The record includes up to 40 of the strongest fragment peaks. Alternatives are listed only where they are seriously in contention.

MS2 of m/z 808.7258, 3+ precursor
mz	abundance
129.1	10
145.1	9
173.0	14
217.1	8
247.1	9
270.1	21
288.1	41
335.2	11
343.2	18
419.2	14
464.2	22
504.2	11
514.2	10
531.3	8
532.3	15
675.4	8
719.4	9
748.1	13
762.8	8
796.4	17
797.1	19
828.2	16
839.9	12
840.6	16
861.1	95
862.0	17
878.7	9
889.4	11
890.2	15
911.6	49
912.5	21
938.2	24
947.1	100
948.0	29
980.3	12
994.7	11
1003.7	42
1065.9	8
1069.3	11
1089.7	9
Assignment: ATDMLATPVTLRPMFEADEGMK (very likely, 90%)
Modifications: none
Elemental formula: C104H170N26O34S3
Calculated monoisotopic mass: 2423.1535 Da
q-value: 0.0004
From protein: Replicative DNA helicase (N4G62_08330, A0ABU5LQ15)
Neutral mass: 2423.156 Da
Fragment assignments: 129.1 (y1-H2O+); 145.1 (a2+); 173.0 (b2+); 270.1 (b3-H2O+); 288.1 (b3+); 335.2 (y3+); 419.2 (b4+); 464.2 (y4+); 504.2 (a5+); 514.2 (b5-H2O+); 532.3 (b5+); 675.4 (b13-H2O++); 762.8 (y13++); 861.1 (y15++); 911.6 (y16++); 938.2 (y17-H2O++); 947.1 (y17++); 1003.7 (y18++); 1069.3 (y19++)

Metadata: The study covers Rhizobium sp. Leaf68 and Sphingomonas sp. Leaf257. The proteins were cleaved with trypsin. Measured on Orbitrap Fusion (HCD). Low-resolution MS/MS; allow 0.5 m/z on fragment masses.